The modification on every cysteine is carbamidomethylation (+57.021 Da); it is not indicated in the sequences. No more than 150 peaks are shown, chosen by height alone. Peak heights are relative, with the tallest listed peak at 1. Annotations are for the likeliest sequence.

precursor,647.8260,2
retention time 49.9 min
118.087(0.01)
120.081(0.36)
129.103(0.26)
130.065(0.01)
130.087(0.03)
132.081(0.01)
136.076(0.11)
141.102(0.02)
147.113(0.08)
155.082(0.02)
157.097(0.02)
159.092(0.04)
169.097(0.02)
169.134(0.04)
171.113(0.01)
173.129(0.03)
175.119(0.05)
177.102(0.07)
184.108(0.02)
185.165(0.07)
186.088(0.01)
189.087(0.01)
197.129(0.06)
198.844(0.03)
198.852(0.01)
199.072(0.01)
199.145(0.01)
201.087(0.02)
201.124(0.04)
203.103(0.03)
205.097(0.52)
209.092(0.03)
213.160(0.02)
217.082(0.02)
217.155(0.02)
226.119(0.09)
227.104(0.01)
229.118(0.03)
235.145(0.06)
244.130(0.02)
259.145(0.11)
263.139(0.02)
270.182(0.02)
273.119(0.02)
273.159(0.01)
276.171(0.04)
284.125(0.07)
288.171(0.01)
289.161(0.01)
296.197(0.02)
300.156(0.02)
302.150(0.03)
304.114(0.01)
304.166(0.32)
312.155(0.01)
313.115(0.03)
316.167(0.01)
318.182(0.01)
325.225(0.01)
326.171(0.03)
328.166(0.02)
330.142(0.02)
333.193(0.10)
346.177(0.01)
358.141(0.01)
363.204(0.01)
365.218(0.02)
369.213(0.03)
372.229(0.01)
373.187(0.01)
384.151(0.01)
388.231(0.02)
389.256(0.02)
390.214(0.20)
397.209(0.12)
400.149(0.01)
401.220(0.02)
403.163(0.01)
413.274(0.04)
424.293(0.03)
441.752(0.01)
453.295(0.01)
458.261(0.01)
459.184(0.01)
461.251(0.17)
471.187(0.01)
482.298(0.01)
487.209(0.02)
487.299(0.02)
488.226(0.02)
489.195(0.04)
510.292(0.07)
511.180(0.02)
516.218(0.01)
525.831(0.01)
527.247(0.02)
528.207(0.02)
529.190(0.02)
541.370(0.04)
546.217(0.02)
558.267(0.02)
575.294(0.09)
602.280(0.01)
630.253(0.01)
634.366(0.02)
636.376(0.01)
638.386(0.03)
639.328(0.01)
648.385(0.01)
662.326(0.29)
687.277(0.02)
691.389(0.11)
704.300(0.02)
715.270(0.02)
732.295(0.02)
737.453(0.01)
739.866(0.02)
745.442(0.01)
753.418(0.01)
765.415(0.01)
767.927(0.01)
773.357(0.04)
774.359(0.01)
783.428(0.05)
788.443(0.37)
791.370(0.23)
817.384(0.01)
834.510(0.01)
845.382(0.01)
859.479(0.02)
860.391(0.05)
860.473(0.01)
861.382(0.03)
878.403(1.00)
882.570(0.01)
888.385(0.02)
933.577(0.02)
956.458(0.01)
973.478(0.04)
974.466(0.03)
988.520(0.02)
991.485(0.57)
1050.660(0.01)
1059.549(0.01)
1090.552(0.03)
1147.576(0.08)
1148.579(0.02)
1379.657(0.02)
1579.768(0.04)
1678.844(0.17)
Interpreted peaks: 147.113 -> y1 +K, 333.193 -> y2 +W, 390.214 -> y3 +G, 461.251 -> y4 +A, 575.294 -> y5 +N, 662.326 -> y6 +S, 791.370 -> y7 +E, 878.403 -> y8 +S, 991.485 -> y9 +L, 1090.552 -> y10 +V, 1147.576 -> y11 +G, 205.097 -> b2 +FG, 304.166 -> b3 +V, 129.103 -> y1-H2O, 130.087 -> y1-NH3, 316.167 -> y2-NH3, 373.187 -> y3-NH3, 558.267 -> y5-NH3, 773.357 -> y7-H2O, 860.391 -> y8-H2O, 861.382 -> y8-NH3, 973.478 -> y9-H2O, 974.466 -> y9-NH3, 177.102 -> a2, 276.171 -> a3, 157.097 -> internal-GV, 173.129 -> internal-LS-CO, 185.165 -> internal-VL-CO, 186.088 -> internal-NA, 189.087 -> internal-SE-CO, 199.072 -> internal-SE-H2O, 201.124 -> internal-LS, 213.160 -> internal-VL, 217.082 -> internal-SE, 270.182 -> internal-GVL, 273.119 -> internal-SNA, 304.114 -> internal-SES, 330.142 -> internal-SNAG, 120.081 -> immonium F, 159.092 -> immonium W, 774.359 -> y7-H2O+i, 1148.579 -> y11+i
What it could be:
1) FGVLSESNAGWK (firm)
Chemical formula: C59H87N15O18
Monoisotopic mass: 1293.6354 Da
Mass error: +1.6 ppm
Matched intensity: 62%
Bonds covered: 11 of 11
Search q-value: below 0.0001
From protein: Transcriptional coactivator p15 (PC4) C-terminal domain-containing protein (FUT82_04540, A0A0B7GTJ1)
Precursor neutral mass: 1293.637 Da

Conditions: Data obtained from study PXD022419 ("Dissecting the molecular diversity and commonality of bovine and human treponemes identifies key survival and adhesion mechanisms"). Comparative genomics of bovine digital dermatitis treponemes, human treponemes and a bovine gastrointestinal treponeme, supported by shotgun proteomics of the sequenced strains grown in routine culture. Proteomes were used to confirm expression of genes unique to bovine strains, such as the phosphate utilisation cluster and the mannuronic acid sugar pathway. Sample conditions: organism: Treponema phagedenis; material: cell pellet. The proteins were cleaved with trypsin. Instrument of acquisition: Q Exactive.